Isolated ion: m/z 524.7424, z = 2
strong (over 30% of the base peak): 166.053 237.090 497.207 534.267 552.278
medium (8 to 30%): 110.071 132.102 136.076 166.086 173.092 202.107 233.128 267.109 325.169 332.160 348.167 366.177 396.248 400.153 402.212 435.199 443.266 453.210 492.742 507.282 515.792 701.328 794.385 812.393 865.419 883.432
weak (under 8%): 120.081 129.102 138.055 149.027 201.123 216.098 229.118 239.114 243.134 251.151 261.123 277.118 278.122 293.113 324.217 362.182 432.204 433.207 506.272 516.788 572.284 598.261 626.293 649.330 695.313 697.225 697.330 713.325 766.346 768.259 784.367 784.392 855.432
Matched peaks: {"H immonium": 110.071, "Y immonium": 136.076, "y1": 166.053, "y2-CH4SO": 173.092, "int. EV-CO": 201.123, "int. EV": 229.118, "int. PY-CO": 233.128, "y2": 237.090, "a2": 239.114, "int. PY": 261.123, "b2": 267.109, "b6²⁺": 325.169, "int. PYA": 332.160, "b3-H2O": 348.167, "b3": 366.177, "y3": 400.153, "y4-CH4SO": 433.207, "b4-H2O": 435.199, "b4": 453.210, "prec-CH4SO²⁺": 492.742, "y4": 497.207, "b5-H2O": 534.267, "b5": 552.278, "b6": 649.330, "b7-H2O": 794.385, "b7": 812.393, "a8": 855.432, "b8-H2O": 865.419, "b8": 883.432}
ID: HEVSVPYAM(+15.99) [very strong, 99%]
Modifications: oxidation on M9; Precursor error: +0.7 ppm; Intensity explained: 74%; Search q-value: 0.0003; Source protein: RNA-binding protein 7 (RBM7, Q9Y580); Protein positions: 59-67

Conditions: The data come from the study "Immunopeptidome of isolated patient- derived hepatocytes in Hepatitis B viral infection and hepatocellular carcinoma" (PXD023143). Sample organism: Homo sapiens. Conditions of this sample: extract: HLA-I bound peptides (immunoprecipitation). The experiment did not involve protease digestion of the sample. The mass spectrometer used was Orbitrap Fusion Lumos, with HCD as the fragmentation method.